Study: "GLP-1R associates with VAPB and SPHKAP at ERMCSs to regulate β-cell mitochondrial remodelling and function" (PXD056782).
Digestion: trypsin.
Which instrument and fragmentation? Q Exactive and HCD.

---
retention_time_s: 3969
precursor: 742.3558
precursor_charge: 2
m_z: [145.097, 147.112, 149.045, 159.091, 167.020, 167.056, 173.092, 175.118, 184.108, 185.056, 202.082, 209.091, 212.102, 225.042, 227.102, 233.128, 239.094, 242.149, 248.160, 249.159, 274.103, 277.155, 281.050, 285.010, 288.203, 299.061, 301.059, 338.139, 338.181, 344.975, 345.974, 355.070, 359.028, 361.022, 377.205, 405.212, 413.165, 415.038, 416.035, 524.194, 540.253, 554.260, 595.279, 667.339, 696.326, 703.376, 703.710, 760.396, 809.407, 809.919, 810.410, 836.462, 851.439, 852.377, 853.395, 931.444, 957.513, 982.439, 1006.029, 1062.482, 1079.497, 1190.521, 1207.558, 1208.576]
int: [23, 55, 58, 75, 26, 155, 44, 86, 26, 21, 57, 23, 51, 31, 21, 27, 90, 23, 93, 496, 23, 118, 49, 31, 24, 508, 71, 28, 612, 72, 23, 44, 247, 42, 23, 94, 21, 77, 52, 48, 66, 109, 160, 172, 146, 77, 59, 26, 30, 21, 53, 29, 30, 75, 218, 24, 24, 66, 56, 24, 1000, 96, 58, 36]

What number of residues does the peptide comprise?
12 residues in total.

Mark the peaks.
- 175.118: y1
- 338.181: y2
- 554.260: y4
- 667.339: y5
- 853.395: y7
- 982.439: y8
- 1079.497: y9
- 540.253: y9^2+
- 1207.558: y10
- 277.155: b2
- 405.212: b3
- 1062.482: y9-NH3
- 1190.521: y10-NH3
- 595.279: y10-H2O^2+
- 249.159: a2
- 209.091: internal-PE-H2O
- 227.102: internal-PE
- 242.149: internal-IQ
- 413.165: internal-PEGE

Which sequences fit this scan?
YIQPEGEITDYR - high, 99%